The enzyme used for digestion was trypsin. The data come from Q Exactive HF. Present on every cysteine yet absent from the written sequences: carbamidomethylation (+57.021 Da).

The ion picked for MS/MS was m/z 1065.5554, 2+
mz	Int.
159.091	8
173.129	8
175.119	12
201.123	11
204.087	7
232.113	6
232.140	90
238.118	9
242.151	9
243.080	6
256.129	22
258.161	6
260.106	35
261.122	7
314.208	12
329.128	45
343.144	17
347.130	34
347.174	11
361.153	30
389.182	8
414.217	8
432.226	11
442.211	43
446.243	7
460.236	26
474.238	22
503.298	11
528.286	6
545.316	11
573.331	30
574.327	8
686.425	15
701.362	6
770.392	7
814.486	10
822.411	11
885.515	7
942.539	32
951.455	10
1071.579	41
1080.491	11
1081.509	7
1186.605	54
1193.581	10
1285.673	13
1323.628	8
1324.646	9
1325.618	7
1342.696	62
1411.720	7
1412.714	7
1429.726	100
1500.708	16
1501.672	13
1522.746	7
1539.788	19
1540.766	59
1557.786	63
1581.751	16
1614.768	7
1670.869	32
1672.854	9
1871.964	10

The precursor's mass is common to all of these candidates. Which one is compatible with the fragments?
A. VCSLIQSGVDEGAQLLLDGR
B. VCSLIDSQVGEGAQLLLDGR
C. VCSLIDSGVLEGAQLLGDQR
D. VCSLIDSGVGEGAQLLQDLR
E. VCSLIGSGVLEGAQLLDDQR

It is A, VCSLIQSGVDEGAQLLLDGR.

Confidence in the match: probable
Explained peaks:
175.119,y1
232.140,y2
573.331,y5
686.425,y6
885.515,y8
942.539,y9
1071.579,y10
1186.605,y11
1285.673,y12
1342.696,y13
1429.726,y14
260.106,b2
701.362,b6
1411.720,y14-H2O
1539.788,y15-H2O
1540.766,y15-NH3
329.128,b3-H2O
442.211,b4-H2O
770.392,b7-H2O
232.113,a2
173.129,int SL-CO
201.123,int SL
242.151,int IQ
314.208,int SLI
343.144,int CSL-H2O
361.153,int CSL
474.238,int CSLI
1412.714,y14-H2O iso1